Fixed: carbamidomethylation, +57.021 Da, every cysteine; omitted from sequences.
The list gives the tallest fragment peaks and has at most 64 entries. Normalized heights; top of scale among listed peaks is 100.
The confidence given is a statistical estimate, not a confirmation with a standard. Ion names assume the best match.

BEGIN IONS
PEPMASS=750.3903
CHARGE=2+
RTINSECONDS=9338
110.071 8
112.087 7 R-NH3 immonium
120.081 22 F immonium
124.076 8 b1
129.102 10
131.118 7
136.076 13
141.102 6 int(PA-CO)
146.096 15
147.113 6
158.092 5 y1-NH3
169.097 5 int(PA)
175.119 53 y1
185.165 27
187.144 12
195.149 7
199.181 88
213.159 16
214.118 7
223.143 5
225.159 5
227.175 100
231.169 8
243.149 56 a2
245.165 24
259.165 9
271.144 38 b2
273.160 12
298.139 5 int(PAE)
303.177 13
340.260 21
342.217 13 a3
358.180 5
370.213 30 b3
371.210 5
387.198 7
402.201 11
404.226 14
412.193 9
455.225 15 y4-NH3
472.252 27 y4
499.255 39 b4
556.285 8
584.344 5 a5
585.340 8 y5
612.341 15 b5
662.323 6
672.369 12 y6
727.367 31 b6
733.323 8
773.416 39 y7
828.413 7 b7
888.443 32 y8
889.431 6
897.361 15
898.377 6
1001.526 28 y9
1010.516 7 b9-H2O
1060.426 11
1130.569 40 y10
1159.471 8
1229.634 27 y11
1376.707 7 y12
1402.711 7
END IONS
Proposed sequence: [Delta:H(2)C(2)]-PFVELDTSLPAER [0.85]
Theoretical neutral mass: 1498.7668 Da
Intensity explained: 52%
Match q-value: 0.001

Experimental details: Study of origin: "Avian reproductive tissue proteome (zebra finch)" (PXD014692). Sample origin: Taeniopygia guttata. Gonads dounced in RIPA buffer, 150 µg protein run on NuPAGE gel, 4 molecular-weight fractions per sample, in-gel trypsin digestion, StageTip desalting; EASY-nLC 1200 C18 215-min gradient, Q Exactive HF Top20 DDA, MaxQuant LFQ. Conditions of this sample: run type: fraction series; extract: RIPA buffer protein extract, SDS-PAGE in-gel tryptic digest. The digesting enzyme was trypsin. Fragmentation mode: HCD.